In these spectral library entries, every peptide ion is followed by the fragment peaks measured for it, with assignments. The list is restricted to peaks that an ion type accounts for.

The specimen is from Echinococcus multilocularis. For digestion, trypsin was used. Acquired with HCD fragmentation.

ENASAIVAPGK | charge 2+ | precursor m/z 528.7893
```text
84.05|0.166 <imm(E-18)>
84.08|0.173 <imm(K-17)>
86.10|0.274 <imm(L/I)>
102.06|0.143 <a1>
129.10|0.282 <y1-18>
130.09|0.083 <y1-17>
147.11|0.200 <y1>
159.08|0.162 <internal AS>
186.12|0.055 <y2-18>
204.13|0.266 <y2>
226.08|0.292 <b2-18>
244.09|0.109 <b2>
283.18|0.069 <y3-18>
297.12|0.148 <b3-18>
301.19|1.000 <y3>
372.22|0.296 <y4>
455.19|0.065 <b5-18>
471.29|0.170 <y5>
584.38|0.114 <y6>
655.41|0.078 <y7>
742.44|0.086 <y8>
```
Match confidence: 99%

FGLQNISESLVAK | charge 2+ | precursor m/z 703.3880
```text
101.07|0.279 <imm(Q)>
120.08|0.662 <imm(F)>
129.10|0.297 <y1-18>
130.09|0.131 <y1-17>
143.12|0.166 <internal GL-28>
147.11|0.314 <y1>
171.11|0.136 <internal GL>
200.14|0.169 <y2-18>
201.12|0.098 <y2-17>
205.10|0.463 <b2>
218.15|0.450 <y2>
242.15|0.236 <internal LQ>
243.11|0.150 <internal QN>
304.11|0.113 <internal SES>
317.22|0.308 <y3>
318.18|0.208 <b3>
356.19|0.148 <internal LQN>
417.20|0.126 <internal ISES>
446.24|0.105 <b4>
517.33|0.250 <y5>
535.80|0.112 <y10-18(2+)>
543.26|0.127 <b5-17>
646.38|0.152 <y6>
733.41|1.000 <y7>
846.49|0.300 <y8>
960.54|0.420 <y9>
1088.60|0.174 <y10>
```
Match confidence: 99%

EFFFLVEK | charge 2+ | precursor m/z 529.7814
```text
84.05|0.034 <imm(E-18)>
84.08|0.048 <imm(K-17)>
86.10|0.122 <imm(L/I)>
102.06|0.043 <a1>
120.08|1.000 <imm(F)>
129.10|0.071 <y1-18>
130.09|0.049 <y1-17>
147.11|0.109 <y1>
185.17|0.028 <internal LV-28>
201.12|0.022 <internal VE-28>
213.16|0.033 <internal LV>
229.12|0.025 <internal VE>
233.16|0.034 <internal FL-28>
249.12|0.178 <a2>
258.14|0.128 <y2-18>
259.11|0.028 <b2-18>
261.16|0.061 <internal FL>
267.15|0.093 <internal FF-28>
276.16|0.139 <y2>
277.12|0.025 <b2>
295.14|0.101 <internal FF>
360.23|0.021 <internal FLV>
375.22|0.127 <y3>
406.18|0.056 <b3-18>
408.23|0.058 <internal FFL>
488.31|0.131 <y4>
635.38|0.108 <y5>
782.45|0.056 <y6>
```
Match confidence: 99%